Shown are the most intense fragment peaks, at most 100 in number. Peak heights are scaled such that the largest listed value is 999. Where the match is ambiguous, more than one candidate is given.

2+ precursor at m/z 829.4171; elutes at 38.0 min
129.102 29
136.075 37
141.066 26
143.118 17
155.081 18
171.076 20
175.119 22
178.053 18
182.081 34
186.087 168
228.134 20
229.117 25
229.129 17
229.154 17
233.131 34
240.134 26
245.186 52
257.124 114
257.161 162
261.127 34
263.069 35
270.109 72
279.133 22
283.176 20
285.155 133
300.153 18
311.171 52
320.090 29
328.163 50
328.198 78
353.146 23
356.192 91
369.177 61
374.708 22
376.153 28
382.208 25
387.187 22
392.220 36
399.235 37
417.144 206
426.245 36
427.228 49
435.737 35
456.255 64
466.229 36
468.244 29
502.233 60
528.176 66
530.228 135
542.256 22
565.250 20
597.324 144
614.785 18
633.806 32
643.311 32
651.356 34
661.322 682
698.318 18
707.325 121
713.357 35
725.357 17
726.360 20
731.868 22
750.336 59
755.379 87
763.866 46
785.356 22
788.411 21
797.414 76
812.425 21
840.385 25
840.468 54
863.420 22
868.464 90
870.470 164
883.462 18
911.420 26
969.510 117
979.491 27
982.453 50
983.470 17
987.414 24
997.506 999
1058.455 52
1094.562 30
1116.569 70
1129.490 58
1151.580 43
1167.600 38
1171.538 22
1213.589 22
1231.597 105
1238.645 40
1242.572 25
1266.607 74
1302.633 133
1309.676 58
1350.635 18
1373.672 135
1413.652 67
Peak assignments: 155.081 [int(PG)] | 186.087 [b3] | 228.134 [int(GAV)] | 233.131 [int(M(+15.99)L-CO)] | 245.186 [y2] | 257.161 [a4] | 261.127 [int(M(+15.99)L)] | 263.069 [int(DM(+15.99))] | 270.109 [int(PGD)] | 285.155 [b4] | 320.090 [int(GDM(+15.99))] | 328.198 [a5] | 356.192 [b5] | 376.153 [int(DM(+15.99)L)] | 392.220 [y3] | 399.235 [a6] | 417.144 [int(PGDM(+15.99))] | 427.228 [b6] | 456.255 [int(GRIE)] | 530.228 [int(PGDM(+15.99)L)] | 542.256 [b7] | 597.324 [y6-CH4SO] | 633.806 [b14 2+] | 643.311 [y6-H2O] | 661.322 [y6] | 698.318 [b15-H2O 2+] | 707.325 [b15 2+] | 755.379 [b9] | 763.866 [b16 2+] | 797.414 [precursor-CH4SO 2+] | 840.468 [a10] | 868.464 [b10] | 969.510 [a11] | 979.491 [b11-H2O] | 997.506 [b11] | 1094.562 [b12] | 1116.569 [y10] | 1151.580 [b13] | 1167.600 [y11-CH4SO] | 1213.589 [y11-H2O] | 1231.597 [y11] | 1238.645 [y12-CH4SO] | 1266.607 [b14] | 1302.633 [y12] | 1309.676 [y13-CH4SO] | 1373.672 [y13] | 1413.652 [b15]
Sequence: GGAVAADGRIEPGDM(+15.99)LL
ID confidence: 99%
Chemical formula: C69H116N20O25S; Precursor error: +3.3 ppm; Share of listed intensity explained: 73%; Cleavages seen: 13 of 16; Precursor neutral mass: 1656.820 Da

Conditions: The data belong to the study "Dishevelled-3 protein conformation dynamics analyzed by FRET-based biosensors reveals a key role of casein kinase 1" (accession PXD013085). Sample species: Homo sapiens. The sample: strain: HEK293; material: immunoprecipitated FLAG-DVL3 gel band from cells; genotype: FLAG-DVL3 overexpression; extract: in-gel trypsin/chymotrypsin digest, unenriched; method: nanoLC-MS/MS DDA HCD, 65 min gradient. Proteins were cut into peptides with trypsin. The peptide ions were fragmented by HCD.